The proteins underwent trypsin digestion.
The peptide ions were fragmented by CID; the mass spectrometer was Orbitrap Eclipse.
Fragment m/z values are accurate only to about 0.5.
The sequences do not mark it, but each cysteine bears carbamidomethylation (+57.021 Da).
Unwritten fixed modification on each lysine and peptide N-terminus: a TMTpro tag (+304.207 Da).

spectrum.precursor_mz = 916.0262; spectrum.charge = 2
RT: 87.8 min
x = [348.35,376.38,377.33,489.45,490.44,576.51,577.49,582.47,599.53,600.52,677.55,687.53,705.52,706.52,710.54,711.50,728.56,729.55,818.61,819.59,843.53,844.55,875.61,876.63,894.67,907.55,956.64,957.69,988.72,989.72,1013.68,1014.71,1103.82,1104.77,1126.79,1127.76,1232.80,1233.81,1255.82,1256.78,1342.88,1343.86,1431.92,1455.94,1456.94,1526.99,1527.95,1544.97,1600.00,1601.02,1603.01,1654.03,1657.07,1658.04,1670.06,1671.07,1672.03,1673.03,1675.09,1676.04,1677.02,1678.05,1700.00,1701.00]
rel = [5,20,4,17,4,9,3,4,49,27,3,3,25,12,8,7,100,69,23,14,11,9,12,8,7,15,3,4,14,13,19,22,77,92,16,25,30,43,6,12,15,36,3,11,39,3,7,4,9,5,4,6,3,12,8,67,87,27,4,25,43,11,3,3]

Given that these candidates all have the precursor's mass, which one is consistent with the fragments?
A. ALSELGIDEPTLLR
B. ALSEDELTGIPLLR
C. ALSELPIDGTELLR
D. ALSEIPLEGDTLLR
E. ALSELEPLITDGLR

A
A count of matched b and y ions gives 19 for A, 10 for B, 12 for C, 12 for D and 12 for E.

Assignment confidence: 99%
Peak annotations: {"348.35": "a1+", "376.38": "b1+", "377.33": "b1+ 13C", "489.45": "b2+", "490.44": "b2+ 13C", "576.51": "b3+", "577.49": "b3+ 13C", "582.47": "y5-NH3+", "599.53": "y5+", "677.55": "a4+", "687.53": "b4-H2O+", "705.52": "b4+", "706.52": "b4+ 13C", "710.54": "y6-H2O+", "728.56": "y6+", "818.61": "b5+", "819.59": "b5+ 13C", "843.53": "y7+", "875.61": "b6+", "876.63": "b6+ 13C", "956.64": "y8+", "988.72": "b7+", "1013.68": "y9+", "1103.82": "b8+", "1126.79": "y10+", "1232.80": "b9+", "1255.82": "y11+", "1342.88": "y12+", "1455.94": "y13+", "1526.99": "b12-NH3+", "1657.07": "b13+"}